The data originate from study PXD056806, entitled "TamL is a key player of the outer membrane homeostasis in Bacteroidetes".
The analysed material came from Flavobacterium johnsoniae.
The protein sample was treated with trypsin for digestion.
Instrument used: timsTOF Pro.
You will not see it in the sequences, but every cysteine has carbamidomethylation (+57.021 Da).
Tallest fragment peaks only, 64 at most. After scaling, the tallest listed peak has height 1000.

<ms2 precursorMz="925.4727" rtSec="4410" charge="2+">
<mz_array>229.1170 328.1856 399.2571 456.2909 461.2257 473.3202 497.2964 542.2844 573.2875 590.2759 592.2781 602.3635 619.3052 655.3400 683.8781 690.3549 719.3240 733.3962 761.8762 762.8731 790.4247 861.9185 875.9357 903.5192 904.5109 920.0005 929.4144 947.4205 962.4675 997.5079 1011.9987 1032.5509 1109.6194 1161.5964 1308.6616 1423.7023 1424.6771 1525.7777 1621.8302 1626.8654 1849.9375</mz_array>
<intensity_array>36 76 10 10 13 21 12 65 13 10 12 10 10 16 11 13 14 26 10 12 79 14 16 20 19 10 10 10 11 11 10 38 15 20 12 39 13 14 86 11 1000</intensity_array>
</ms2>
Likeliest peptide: VEVVDFEELGMEAVRK - 99%
Elemental formula: C81H132N20O27S
Calculated monoisotopic mass: 1848.9292 Da
Precursor mass error: +0.9 ppm
Share of listed intensity explained: 85%
Bond coverage: 12 of 15
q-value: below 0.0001
Assignments: 1849.9375 (p), 1621.8302 (y14), 790.4247 (y7), 328.1856 (b3), 542.2844 (b5), 1423.7023 (y12), 1032.5509 (y9), 229.1170 (b2), 733.3962 (y6), 473.3202 (y4), 903.5192 (y8), 1161.5964 (y10), 875.9357 (y15++), 1308.6616 (y11), 602.3635 (y5), 761.8762 (y13++), 929.4144 (b8-H2O), 456.2909 (y4-NH3), 947.4205 (b8)